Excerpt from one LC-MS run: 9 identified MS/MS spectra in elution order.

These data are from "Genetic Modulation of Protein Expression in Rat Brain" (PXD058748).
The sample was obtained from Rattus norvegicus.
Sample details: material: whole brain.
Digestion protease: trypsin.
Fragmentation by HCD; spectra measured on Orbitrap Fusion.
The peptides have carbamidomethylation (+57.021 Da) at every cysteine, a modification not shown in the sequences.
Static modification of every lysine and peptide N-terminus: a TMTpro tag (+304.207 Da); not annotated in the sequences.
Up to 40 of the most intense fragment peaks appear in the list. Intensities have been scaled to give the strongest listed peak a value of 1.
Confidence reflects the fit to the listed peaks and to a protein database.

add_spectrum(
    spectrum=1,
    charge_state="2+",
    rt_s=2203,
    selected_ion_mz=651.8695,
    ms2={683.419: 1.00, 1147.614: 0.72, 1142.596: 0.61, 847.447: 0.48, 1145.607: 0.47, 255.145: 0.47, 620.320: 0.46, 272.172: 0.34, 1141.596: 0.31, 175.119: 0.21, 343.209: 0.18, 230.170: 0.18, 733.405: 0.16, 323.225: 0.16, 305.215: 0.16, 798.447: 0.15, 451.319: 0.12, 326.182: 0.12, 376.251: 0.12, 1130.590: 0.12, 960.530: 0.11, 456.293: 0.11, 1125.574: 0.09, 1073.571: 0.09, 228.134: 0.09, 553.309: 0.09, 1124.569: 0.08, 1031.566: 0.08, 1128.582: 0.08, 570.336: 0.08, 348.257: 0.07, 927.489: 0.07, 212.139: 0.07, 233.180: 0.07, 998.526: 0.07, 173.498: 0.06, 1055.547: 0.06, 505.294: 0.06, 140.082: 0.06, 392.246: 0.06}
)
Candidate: AEDLNIAPR
Estimated confidence: very high
Intensity explained: 57%; Cleavages seen: 8 of 8; Precursor neutral mass: 1301.724 Da; Order taken from the database: none
Peak labels:
y1	175.12
y2	272.17
y3	343.21
y4	456.29
y5	570.34
y6	683.42
y7	798.45
y8	927.49
b1	376.25
b2	505.29
b3	620.32
b4	733.41
b5	847.45
b6	960.53
b7	1031.57
y2-NH3	255.15
y3-NH3	326.18
y5-NH3	553.31
a1	348.26
LN internal	228.13
cleaved tag	305.22

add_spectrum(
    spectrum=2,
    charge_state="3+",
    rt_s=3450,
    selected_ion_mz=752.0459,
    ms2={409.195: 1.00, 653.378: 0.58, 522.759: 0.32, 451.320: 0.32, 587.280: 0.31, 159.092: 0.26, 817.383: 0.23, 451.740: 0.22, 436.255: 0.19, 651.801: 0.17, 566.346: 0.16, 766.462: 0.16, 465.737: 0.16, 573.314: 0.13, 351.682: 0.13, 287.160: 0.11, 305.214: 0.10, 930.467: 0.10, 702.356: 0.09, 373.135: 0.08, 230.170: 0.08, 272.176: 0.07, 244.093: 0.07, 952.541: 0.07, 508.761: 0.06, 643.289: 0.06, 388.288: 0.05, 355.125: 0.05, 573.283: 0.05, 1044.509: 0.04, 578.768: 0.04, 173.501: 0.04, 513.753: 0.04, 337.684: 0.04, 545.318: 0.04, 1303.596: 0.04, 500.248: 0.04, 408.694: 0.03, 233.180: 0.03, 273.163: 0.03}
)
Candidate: MHEDINEEWISDK
Estimated confidence: very high
Intensity explained: 86%; Cleavages seen: 12 of 12; Precursor neutral mass: 2253.116 Da; Order taken from the database: none
Peak labels:
y1	451.32
y2	566.35
y3	653.38
y4	766.46
y5	952.54
b1	436.26
b2	573.31
b2++	287.16
b3	702.36
b3++	351.68
b4	817.38
b4++	409.20
b5	930.47
b5++	465.74
b6	1044.51
b6++	522.76
b7++	587.28
b8++	651.80
b6-H2O++	513.75
b7-NH3++	578.77
b8-NH3++	643.29
a2	545.32
NE internal	244.09
NEE-H2O internal	355.13
NEE internal	373.14
immonium W	159.09
cleaved tag	305.21

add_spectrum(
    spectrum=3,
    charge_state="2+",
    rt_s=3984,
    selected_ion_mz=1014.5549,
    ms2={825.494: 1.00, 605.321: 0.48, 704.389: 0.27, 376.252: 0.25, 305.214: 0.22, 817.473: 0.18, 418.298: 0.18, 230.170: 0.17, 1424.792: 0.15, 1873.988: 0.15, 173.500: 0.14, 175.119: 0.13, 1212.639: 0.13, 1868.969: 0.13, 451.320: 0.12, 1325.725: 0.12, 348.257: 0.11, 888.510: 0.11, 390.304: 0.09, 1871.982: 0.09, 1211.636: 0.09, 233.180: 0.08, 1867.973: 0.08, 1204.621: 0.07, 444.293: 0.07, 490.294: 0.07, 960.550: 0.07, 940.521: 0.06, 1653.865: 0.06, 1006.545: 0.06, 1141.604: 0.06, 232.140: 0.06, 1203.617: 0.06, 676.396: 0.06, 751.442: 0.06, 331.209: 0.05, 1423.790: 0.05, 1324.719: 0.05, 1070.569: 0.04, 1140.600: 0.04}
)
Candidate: ANDVIAAEDGPQVLVGR
Estimated confidence: very high
Intensity explained: 68%; Cleavages seen: 12 of 16; Precursor neutral mass: 2027.095 Da; Order taken from the database: A7-E8, G10-V13
Peak labels:
y1	175.12
y2	232.14
y3	331.21
y4	444.29
y8	825.49
y9	940.52
y11	1140.60
y12	1211.64
y13	1324.72
y14	1423.79
b1	376.25
b2	490.29
b3	605.32
b4	704.39
b5	817.47
b6	888.51
b9	1203.62
y7-NH3	751.44
a1	348.26
a4	676.40
cleaved tag	305.21
y11 M+1	1141.60
b9 M+1	1204.62
y12 M+1	1212.64

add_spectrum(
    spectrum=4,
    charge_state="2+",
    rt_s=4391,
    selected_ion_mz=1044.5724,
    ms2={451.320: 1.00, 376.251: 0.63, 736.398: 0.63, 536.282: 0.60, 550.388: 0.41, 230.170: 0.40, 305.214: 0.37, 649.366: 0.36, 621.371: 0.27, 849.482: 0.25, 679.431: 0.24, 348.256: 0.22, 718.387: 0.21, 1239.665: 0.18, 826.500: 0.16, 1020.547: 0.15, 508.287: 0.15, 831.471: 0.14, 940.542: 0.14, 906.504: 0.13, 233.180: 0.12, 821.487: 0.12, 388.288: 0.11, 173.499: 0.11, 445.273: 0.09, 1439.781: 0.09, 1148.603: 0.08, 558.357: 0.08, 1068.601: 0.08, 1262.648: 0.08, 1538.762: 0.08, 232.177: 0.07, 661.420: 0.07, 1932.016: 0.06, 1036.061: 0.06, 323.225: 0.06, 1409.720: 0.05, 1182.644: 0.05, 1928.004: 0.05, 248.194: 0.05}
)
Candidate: ACISIGNQNFEVK
Estimated confidence: very high
Intensity explained: 85%; Cleavages seen: 12 of 12; Precursor neutral mass: 2087.130 Da; Order taken from the database: none
Peak labels:
y1	451.32
y2	550.39
y3	679.43
y4	826.50
y5	940.54
y6	1068.60
y7	1182.64
y8	1239.67
y10	1439.78
b1	376.25
b2	536.28
b3	649.37
b4	736.40
b5	849.48
b6	906.50
b7	1020.55
b8	1148.60
b9	1262.65
b10	1409.72
b11	1538.76
y3-H2O	661.42
b4-H2O	718.39
b5-H2O	831.47
a1	348.26
a2	508.29
a3	621.37
a5	821.49
parent-NH3++	1036.06
cleaved tag	305.21

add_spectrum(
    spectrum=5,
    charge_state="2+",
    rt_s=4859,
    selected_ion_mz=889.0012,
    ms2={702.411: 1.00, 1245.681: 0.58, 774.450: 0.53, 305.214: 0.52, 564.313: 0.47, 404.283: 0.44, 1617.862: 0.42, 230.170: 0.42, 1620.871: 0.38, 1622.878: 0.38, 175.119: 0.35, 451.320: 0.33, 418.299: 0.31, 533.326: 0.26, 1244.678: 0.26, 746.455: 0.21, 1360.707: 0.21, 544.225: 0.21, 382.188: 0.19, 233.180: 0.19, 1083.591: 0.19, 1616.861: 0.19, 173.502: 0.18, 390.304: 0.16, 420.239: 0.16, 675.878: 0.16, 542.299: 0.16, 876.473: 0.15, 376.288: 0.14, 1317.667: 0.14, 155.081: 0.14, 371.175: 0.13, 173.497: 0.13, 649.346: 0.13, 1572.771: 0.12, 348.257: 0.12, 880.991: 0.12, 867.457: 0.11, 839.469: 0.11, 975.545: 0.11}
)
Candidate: LDSQQVLQLCLR
Estimated confidence: high
Intensity explained: 20%; Cleavages seen: 5 of 11; Precursor neutral mass: 1775.988 Da; Order taken from the database: S3-Q5, L7-L11
Peak labels:
y1	175.12
y10	1244.68
b1	418.30
b2	533.33
b5	876.47
b6	975.55
a1	390.30
cleaved tag	305.21

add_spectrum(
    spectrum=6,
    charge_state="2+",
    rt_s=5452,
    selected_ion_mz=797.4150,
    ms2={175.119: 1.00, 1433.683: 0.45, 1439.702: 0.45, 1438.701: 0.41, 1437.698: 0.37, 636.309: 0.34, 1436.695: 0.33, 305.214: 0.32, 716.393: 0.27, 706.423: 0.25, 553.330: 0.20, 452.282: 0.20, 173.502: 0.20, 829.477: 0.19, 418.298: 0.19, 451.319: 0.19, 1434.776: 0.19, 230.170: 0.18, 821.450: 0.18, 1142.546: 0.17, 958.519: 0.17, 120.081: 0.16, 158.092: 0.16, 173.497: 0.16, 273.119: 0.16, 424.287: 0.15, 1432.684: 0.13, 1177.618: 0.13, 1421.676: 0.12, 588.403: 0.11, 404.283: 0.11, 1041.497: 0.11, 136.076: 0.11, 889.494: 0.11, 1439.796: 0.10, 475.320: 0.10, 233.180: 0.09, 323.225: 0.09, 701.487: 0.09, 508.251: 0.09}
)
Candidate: FTYLEQAFDR
Estimated confidence: very high
Intensity explained: 45%; Cleavages seen: 7 of 9; Precursor neutral mass: 1592.815 Da; Order taken from the database: A7-D9
Peak labels:
y1	175.12
y4	508.25
y5	636.31
y8	1041.50
y9	1142.55
b1	452.28
b2	553.33
b3	716.39
b4	829.48
b5	958.52
y1-NH3	158.09
y2-NH3	273.12
a1	424.29
immonium F	120.08
immonium Y	136.08
cleaved tag	305.21
Further peaks fit a co-eluting peptide: LLQDDITFGLR, 2+, precursor 797.96. Ions: y6 706.42, y7 821.45, b5 889.49, y10 1177.62

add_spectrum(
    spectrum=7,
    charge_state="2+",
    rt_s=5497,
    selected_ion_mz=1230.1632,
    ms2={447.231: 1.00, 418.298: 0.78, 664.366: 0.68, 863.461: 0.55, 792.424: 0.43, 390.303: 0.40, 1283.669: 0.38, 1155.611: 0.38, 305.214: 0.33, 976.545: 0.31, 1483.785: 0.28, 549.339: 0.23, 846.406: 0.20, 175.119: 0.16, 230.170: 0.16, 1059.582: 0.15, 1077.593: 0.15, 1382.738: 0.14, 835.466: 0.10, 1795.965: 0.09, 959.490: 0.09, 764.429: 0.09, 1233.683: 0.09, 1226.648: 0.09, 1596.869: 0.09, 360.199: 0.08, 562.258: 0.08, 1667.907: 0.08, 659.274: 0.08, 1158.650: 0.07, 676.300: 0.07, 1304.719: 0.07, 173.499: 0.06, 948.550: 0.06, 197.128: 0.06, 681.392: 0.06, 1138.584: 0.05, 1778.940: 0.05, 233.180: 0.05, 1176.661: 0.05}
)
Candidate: IMDQAITVGAPVIGLNDSGGAR
Estimated confidence: very high
Intensity explained: 96%; Cleavages seen: 17 of 21; Precursor neutral mass: 2458.312 Da; Order taken from the database: P11-V12, G14-L15, G19-A21
Peak labels:
y1	175.12
y4	360.20
y5	447.23
y6	562.26
y7	676.30
y9	846.41
y10	959.49
y12	1155.61
y13	1226.65
y14	1283.67
y15	1382.74
y16	1483.79
y17	1596.87
y18	1667.91
y19	1795.97
b1	418.30
b2	549.34
b3	664.37
b4	792.42
b5	863.46
b6	976.55
b7	1077.59
b8	1176.66
b9	1233.68
b10	1304.72
y7-NH3	659.27
y12-NH3	1138.58
y19-NH3	1778.94
b7-H2O	1059.58
b8-H2O	1158.65
a1	390.30
a4	764.43
a5	835.47
a6	948.55
PV internal	197.13
cleaved tag	305.21

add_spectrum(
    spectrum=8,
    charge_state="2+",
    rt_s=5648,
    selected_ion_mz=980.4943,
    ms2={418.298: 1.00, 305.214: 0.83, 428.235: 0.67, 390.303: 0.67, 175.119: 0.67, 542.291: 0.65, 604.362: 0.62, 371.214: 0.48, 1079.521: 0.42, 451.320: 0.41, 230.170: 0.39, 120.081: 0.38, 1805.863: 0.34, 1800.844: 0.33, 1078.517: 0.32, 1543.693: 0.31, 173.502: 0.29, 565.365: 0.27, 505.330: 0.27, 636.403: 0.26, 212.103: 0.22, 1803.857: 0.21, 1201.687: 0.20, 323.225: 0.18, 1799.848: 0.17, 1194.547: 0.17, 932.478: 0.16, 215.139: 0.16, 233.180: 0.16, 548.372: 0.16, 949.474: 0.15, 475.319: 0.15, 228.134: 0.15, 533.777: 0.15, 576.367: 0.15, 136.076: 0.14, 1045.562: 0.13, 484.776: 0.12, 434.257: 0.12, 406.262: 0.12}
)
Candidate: IFAMDENLSSIMER
Estimated confidence: high
Intensity explained: 39%; Cleavages seen: 6 of 13; Precursor neutral mass: 1958.974 Da; Order taken from the database: M4-D5, N7-E13
Peak labels:
y1	175.12
y8	949.47
y9	1078.52
b1	418.30
b2	565.37
b3	636.40
a1	390.30
immonium F	120.08
cleaved tag	305.21
y9 M+1	1079.52

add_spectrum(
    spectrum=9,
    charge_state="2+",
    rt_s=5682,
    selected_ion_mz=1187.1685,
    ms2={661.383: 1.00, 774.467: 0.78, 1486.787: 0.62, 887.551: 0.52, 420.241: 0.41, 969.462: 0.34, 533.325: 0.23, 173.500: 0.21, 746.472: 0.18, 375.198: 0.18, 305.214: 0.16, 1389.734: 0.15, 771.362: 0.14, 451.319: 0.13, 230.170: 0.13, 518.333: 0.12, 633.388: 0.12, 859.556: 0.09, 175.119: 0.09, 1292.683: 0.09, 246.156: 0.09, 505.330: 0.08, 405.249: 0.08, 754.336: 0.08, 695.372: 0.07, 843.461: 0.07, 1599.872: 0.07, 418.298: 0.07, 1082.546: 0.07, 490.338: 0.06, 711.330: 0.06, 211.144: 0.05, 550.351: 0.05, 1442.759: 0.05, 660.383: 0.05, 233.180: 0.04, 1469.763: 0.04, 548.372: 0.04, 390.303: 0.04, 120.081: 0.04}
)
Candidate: DLQILPPPLIPTPPSDEAR
Estimated confidence: very high
Intensity explained: 85%; Cleavages seen: 13 of 18; Precursor neutral mass: 2372.322 Da; Order taken from the database: P8-L9, P11-T12, P13-D16
Peak labels:
y1	175.12
y2	246.16
y3	375.20
y7	771.36
y9	969.46
y10	1082.55
y12	1292.68
y13	1389.73
y13++	695.37
y14	1486.79
y15	1599.87
b1	420.24
b2	533.33
b3	661.38
b4	774.47
b5	887.55
y7-NH3	754.34
y14-NH3	1469.76
a2	505.33
a3	633.39
a4	746.47
a5	859.56
LP internal	211.14
LPPP internal	405.25
PPPLI internal	518.33
cleaved tag	305.21